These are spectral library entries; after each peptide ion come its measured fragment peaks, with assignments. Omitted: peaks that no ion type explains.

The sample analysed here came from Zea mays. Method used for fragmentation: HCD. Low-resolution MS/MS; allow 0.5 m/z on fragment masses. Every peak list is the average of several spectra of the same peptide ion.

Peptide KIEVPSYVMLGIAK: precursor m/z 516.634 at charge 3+
135.97 100 immonium Y
147.10 15 y1
200.23 7 y2-H2O
218.19 31 y2
242.28 5 b2
284.25 8 b5²⁺
331.32 9 y3
388.33 43 y4
389.39 9 y4 iso1
442.41 8 a4
470.39 27 b4
471.31 6 b4 iso1
501.42 42 y5
502.41 10 y5 iso1
632.47 79 y6
633.43 25 y6 iso1
636.47 25 b6-H2O
654.44 29 b6
655.44 10 b6 iso1
731.54 33 y7
732.54 9 y7 iso1
799.53 10 b7-H2O
800.57 4 b7-H2O iso1
817.56 47 b7
818.51 21 b7 iso1
916.56 14 b8
917.59 8 b8 iso1
1047.61 4 b9
Reliability: 99%

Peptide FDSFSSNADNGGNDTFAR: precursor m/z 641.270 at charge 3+
175.14 83 y1
229.14 42 y2-NH3
246.11 55 y2
263.11 53 b2
332.14 59 b3-H2O
376.30 34 y3-NH3
393.20 62 y3
479.14 38 b4-H2O
494.27 100 y4
556.27 36 a5
609.31 53 y5
723.41 38 y6
780.40 57 y7
837.36 69 y8
951.47 87 y9
1049.45 36 y10-NH3
1066.49 43 y10
Reliability: 99%

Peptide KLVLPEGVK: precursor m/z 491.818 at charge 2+
228.11 14 y2-H2O
303.13 23 y3
323.13 7 b3-H2O
511.19 10 y5-H2O
529.23 88 y5
530.25 19 y5 iso1
624.31 6 y6-H2O
642.31 36 y6
719.35 100 b7-H2O
819.38 7 b8-NH3
854.50 43 y8
Reliability: 99%

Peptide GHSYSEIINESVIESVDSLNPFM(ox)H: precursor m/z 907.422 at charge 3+
120.17 12 immonium F
136.13 20 immonium Y
156.09 24 y1
195.11 15 b2
285.12 12 y2-H2O
303.07 30 y2
444.33 16 b8²⁺
450.18 14 y3
547.20 100 y4
548.16 31 y4 iso1
609.37 13 b11²⁺
643.19 22 b6-H2O or y5-H2O
649.92 21 b12-H2O²⁺
661.24 69 y5 or b6
756.30 16 b7-H2O or y6-H2O
774.30 74 y6 or b7
861.36 17 y7
869.32 13 b8-H2O
887.38 58 b8
888.38 27 b8 iso1
976.35 31 y8
1001.37 21 b9
1002.35 14 b9 iso1
1075.46 13 y9
1130.42 21 b10
1131.53 13 b10 iso1
1162.53 20 y10
1163.40 14 y10 iso1
1199.47 31 b11-H2O
1217.52 17 b11
1291.52 18 y11
1298.54 22 b12-H2O
1299.52 21 b12-H2O iso1
1316.56 25 b12
1317.57 13 b12 iso1
1404.65 12 y12
Reliability: 99%

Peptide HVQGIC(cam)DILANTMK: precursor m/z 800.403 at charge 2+
130.17 10 y1-NH3
147.10 22 y1
209.17 100 a2
237.17 72 b2
278.16 14 y2
347.26 44 b3-H2O
379.29 16 y3
493.29 19 y4
535.43 15 b5
564.36 30 y5
677.46 20 y6
790.56 18 y7
810.39 21 b7
811.39 11 b7 iso1
905.56 13 y8
923.54 33 b8
924.47 11 b8 iso1
1036.67 18 b9
1065.60 19 y9
1066.61 10 y9 iso1
1107.60 15 b10
1235.65 28 y11
1236.69 11 y11 iso1
1346.75 36 y12-NH3
1347.80 15 y12-NH3 iso1
1363.84 21 y12
1364.77 14 y12 iso1
Reliability: 99%